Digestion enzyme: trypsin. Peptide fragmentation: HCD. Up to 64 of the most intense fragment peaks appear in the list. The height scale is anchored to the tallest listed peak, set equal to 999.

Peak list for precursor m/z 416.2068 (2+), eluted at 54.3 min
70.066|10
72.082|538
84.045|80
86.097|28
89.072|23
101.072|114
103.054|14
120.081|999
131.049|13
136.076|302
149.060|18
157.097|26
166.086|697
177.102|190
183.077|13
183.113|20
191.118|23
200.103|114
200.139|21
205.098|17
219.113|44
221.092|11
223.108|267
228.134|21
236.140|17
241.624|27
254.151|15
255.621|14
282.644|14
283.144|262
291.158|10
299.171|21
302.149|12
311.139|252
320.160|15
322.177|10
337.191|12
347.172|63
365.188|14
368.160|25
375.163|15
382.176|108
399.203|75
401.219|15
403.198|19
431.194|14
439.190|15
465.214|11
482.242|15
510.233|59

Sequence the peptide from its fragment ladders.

The precursor, m/z 416.2068 with charge state 2+, has neutral mass 830.399 Da.

Take water plus a proton (19.018) as the start and read the y series from the C-terminus:
y1 166.086: +147.068 = F
y2 223.108: +57.022 = G
y3 322.177: +99.069 = V
Intact peptide (MH+) less the final y ion: 509.23 = a stretch that the mass alone does not identify

The b ladder begins at 1.007 (a proton) and is read from the N-terminus:
b2 311.139: +310.132 = a gap, perhaps F + Y
b3 382.176: +71.037 = A
b4 510.233: +128.057 = Q
From: last b ion; to: whole peptide (MH+ - H2O); difference: 303.16 = a gap, perhaps F + R

The steps fix [310.132 Da]AQVGF, where a mass stands for residues that they leave open.

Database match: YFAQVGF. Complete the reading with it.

YF weighs 310.132, for the gap of 310.132.
Peptide mass: 830.396 Da (calculated).

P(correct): 0.90
Peak labels:
* 72.082 = imm V
* 84.045 = imm Q-17
* 101.072 = imm Q
* 120.081 = imm F
* 136.076 = imm Y
* 157.097 = internal-VG
* 166.086 = y1
* 191.118 = internal-FA-28
* 200.103 = internal-AQ
* 200.139 = internal-QV-28
* 205.098 = y2-18
* 219.113 = internal-FA
* 223.108 = y2
* 228.134 = internal-QV
* 283.144 = a2
* 299.171 = internal-AQV
* 311.139 = b2
* 322.177 = y3
* 347.172 = internal-FAQ
* 382.176 = b3
* 482.242 = a4
* 510.233 = b4